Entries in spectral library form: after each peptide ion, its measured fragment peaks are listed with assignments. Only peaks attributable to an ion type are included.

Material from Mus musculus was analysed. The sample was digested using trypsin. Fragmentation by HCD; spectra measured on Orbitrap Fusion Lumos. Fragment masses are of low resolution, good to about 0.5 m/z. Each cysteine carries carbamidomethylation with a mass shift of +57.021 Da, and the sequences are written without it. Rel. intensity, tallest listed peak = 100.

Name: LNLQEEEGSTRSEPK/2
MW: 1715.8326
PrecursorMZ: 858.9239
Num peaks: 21
226.17 16 y2-18
228.18 43 b2
244.13 100 y2
341.21 19 b3
356.24 7 y3-17
393.65 14 y7-18(2+)
469.22 6 b4
581.24 6 b5-17
688.77 9 y12(2+)
745.43 28 y13(2+)
850.20 61 prec-18(2+)
990.50 17 y9
1119.47 17 y10
1120.55 15 y10 isotope
1231.55 6 y11-17
1248.56 33 y11
1249.48 26 y11 isotope
1376.61 14 y12
1377.59 7 y12 isotope
1473.73 46 b13
1474.60 32 b13 isotope
Match confidence: 99%

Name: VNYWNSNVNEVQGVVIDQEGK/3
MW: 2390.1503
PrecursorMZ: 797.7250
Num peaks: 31
129.14 17 y1-18
136.16 13 imm Y
159.15 15 imm W
204.21 19 y2
214.10 40 b2
333.23 12 y3
377.18 33 b3
444.22 11 y4-17 or y8(2+)
461.27 20 y4
527.90 31 y10-18(2+)
563.32 10 b4
576.26 44 y5
577.27 15 y5 isotope
689.36 58 y6
690.37 25 y6 isotope
752.99 17 b13(2+)
788.41 100 y7
789.42 41 y7 isotope
878.35 15 b7
887.47 27 y8
944.48 97 y9
945.47 52 y9 isotope
960.41 21 b8-17
977.42 21 b8
1072.53 54 y10
1073.54 35 y10 isotope
1171.66 16 y11
1220.50 30 b10
1221.44 22 b10 isotope
1302.59 9 b11-17
1319.71 9 b11
Match confidence: 99%

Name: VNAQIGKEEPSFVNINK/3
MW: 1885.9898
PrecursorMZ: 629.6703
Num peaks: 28
129.07 51 y1-18
186.12 34 a2
197.12 29 b2-17
214.17 100 b2
261.17 25 y2
285.17 43 b3
396.27 22 b4-17
413.29 20 b4
459.87 94 y8(2+)
488.23 26 y4
568.43 43 b11-18(2+)
587.32 26 y5
681.50 64 y12(2+)
734.34 33 y6
738.06 72 y13(2+)
821.52 45 y7
837.28 83 y15(2+)
894.57 61 y16(2+)
918.50 70 y8
919.45 49 y8 isotope
969.45 32 b9
1047.48 15 y9
1048.43 9 y9 isotope
1159.48 5 y10-17
1176.55 18 y10
1177.48 9 y10 isotope
1361.66 9 y12
1362.65 6 y12 isotope
Match confidence: 99%

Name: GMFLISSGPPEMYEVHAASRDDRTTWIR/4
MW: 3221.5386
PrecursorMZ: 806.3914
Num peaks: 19
120.26 7 imm F
161.13 2 a2
175.25 2 y1
189.27 4 b2
336.22 20 b3
421.29 5 a4
449.25 12 b4
450.31 4 b4 isotope
474.48 10 y3 or y7(2+)
534.35 3 a5
562.39 3 b5
778.76 2 y19(3+)
829.95 29 y21(3+)
887.96 100 y23(3+)
888.65 83 b16(2+)
925.64 44 y24(3+)
963.45 14 y25(3+)
1012.52 4 y26(3+)
1167.34 4 y19(2+)
Match confidence: 99%